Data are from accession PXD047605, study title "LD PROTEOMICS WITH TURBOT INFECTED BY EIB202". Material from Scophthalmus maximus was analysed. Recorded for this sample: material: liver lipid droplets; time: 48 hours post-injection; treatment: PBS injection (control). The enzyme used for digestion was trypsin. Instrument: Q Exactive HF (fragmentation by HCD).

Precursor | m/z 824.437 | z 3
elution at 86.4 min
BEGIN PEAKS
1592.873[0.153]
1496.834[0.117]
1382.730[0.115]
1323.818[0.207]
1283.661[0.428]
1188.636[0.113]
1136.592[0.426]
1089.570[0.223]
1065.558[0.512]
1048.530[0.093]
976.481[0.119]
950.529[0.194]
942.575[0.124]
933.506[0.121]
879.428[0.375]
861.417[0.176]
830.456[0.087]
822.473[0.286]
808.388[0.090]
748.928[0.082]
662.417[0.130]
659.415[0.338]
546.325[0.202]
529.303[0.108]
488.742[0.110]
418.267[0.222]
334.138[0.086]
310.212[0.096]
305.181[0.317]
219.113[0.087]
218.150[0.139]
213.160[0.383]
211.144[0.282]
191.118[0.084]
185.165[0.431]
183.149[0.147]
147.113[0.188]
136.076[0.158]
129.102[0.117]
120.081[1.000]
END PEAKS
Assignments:
y1 +K	147.113
y2 +A	218.150
y3 +S	305.181
y4 +L	418.267
y5 +Q	546.325
y6 +L	659.415
y7 +Y	822.473
y8 +Q	950.529
y9 +D	1065.558
y10 +A	1136.592
y11 +F	1283.661
y12 +V	1382.730
y14 +PL	1592.873
b2 +VL	213.160
b7	808.388
b8 +A	879.428
b9 +P	976.481
b10 +L	1089.570
b11 +V	1188.636
y1-H2O	129.102
y5-NH3	529.303
y8-NH3	933.506
y9-NH3	1048.530
b8-H2O	861.417
a2	185.165
internal-PL-CO	183.149
internal-FA-CO	191.118
internal-PL	211.144
internal-FA	219.113
internal-PLV	310.212
internal-FAD	334.138
immonium F	120.081
immonium Y	136.076
Top candidate: VLFDTTMAPLVFADQYLQLSAK (0.99)
Explained intensity: 90% | Cleavages seen: 16 of 21 | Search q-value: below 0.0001 | Observed mass: 2470.289 Da | Order not shown by the fragments: V1-L2, F3-M7